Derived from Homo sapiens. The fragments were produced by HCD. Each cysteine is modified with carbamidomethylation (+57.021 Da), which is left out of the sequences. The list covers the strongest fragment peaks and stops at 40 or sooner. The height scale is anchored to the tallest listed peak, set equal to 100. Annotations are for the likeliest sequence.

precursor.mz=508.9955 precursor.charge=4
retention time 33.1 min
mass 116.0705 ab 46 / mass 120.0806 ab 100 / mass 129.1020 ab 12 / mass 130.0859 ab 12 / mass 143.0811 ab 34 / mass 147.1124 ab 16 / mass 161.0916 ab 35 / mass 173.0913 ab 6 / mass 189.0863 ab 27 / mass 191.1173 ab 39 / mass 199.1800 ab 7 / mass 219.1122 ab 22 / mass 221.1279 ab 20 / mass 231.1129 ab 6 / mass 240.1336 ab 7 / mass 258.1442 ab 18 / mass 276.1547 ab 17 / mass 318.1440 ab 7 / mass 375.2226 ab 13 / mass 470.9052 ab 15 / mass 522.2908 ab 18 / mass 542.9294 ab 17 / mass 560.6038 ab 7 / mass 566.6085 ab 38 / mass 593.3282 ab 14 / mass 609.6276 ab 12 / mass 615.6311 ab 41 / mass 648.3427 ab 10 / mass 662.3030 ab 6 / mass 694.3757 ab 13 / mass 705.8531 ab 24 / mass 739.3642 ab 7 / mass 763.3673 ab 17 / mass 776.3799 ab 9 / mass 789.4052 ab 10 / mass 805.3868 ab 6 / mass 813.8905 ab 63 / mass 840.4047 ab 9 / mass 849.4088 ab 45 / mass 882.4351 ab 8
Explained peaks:
| m/z | ion |
|---|---|
| 147.1124 | y1 +K |
| 276.1547 | y2 +E |
| 375.2226 | y3 +V |
| 522.2908 | y4 +F |
| 593.3282 | y5 +A |
| 694.3757 | y6 +T |
| 882.4351 | y8 +GM |
| 648.3427 | y11++ +RKE |
| 705.8531 | y12++ +D |
| 470.9052 | y12+++ |
| 763.3673 | y13++ +D |
| 813.8905 | y14++ +T |
| 542.9294 | y14+++ |
| 849.4088 | y15++ +A |
| 566.6085 | y15+++ |
| 615.6311 | y16+++ +F |
| 189.0863 | b2 +ST |
| 129.1020 | y1-H2O |
| 130.0859 | y1-NH3 |
| 258.1442 | y2-H2O |
| 840.4047 | y15-H2O++ |
| 318.1440 | b3-H2O |
| 161.0916 | a2 |
| 173.0913 | int(AT) |
| 191.1173 | int(FA-CO) |
| 219.1122 | int(FA) |
| 120.0806 | imm F |
Best candidate: STFATDDRKEGMTAFVEK
P(correct): 99%
Lower-ranked matches: none in contention
Mods: none | Formula: C87H137N23O31S | Explained intensity: 79% | Cleavages seen: 13 of 17 | Observed mass: 2031.953 Da